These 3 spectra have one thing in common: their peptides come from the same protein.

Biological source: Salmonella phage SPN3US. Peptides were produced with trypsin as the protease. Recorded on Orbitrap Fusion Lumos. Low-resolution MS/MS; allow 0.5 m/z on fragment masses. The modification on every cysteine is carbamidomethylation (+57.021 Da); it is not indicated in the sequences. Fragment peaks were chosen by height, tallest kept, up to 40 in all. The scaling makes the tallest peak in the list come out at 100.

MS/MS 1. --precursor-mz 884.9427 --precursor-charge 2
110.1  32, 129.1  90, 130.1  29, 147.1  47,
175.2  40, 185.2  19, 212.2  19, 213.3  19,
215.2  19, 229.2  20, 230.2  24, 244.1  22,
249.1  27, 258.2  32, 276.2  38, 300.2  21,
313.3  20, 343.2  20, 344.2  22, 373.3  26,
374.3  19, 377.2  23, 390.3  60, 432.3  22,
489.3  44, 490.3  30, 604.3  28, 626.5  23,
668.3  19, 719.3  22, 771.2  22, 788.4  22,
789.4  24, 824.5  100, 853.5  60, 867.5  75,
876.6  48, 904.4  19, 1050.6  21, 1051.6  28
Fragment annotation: 147.1: y1, 276.2: y2, 390.3: y3, 489.3: y4, 604.3: y5, 788.4: y7, 1050.6: y9, 230.2: b2, 377.2: b3, 719.3: b6, 129.1: y1-18, 212.2: b2-18
Plausible peptides:
- KTM[Oxidation]TQIFDALDVNEK (prob. 99%)

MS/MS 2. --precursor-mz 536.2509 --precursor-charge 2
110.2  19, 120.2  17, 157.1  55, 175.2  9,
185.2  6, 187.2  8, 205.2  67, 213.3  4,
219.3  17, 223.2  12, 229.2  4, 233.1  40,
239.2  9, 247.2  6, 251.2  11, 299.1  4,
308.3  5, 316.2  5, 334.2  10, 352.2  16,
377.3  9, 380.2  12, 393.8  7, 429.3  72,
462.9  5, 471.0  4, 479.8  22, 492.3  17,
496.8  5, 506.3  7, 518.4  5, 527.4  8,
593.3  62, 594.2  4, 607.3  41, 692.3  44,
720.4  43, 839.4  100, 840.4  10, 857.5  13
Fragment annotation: 175.2: y1, 377.3: y3, 506.3: y4, 593.3: y5, 692.3: y6, 839.4: y7, 233.1: b2, 380.2: b3, 157.1: y1-18, 229.2: y2-17, 205.2: a2, 352.2: a3, 527.4: precursor-18^2, 120.2: imm(F), 594.2: y5 13C, 840.4: y7 13C
Plausible peptides:
- TMFVSEMAR (prob. 99%)

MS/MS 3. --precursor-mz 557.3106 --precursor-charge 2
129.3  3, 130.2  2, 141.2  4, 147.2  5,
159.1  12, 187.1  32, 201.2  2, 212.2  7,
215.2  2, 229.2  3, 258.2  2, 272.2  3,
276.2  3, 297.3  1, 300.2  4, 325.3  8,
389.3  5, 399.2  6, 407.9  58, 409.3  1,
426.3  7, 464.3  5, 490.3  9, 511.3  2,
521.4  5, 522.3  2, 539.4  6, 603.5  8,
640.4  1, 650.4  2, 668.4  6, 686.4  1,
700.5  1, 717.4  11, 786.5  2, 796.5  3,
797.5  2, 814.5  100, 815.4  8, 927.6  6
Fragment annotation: 147.2: y1, 276.2: y2, 389.3: y3, 490.3: y4, 603.5: y5, 717.4: y6, 814.5: y7, 407.9: y7^2, 927.6: y8, 464.3: y8^2, 187.1: b2, 300.2: b3, 511.3: b5, 129.3: y1-18, 796.5: y7-18, 159.1: a2, 272.2: a3, 815.4: y7 13C
Plausible peptides:
- GEIPNLTLEK (prob. 99%)

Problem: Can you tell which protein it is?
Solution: N-acetyltransferase domain-containing protein (SPN3US_0191, G5DET4).

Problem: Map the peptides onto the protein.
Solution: GEIPNLTLEK (41-50), TMFVSEMAR (83-91), KTMTQIFDALDVNEK (94-108).

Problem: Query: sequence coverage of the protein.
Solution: The sequence coverage is 34 of 162 residues, equal to 21%.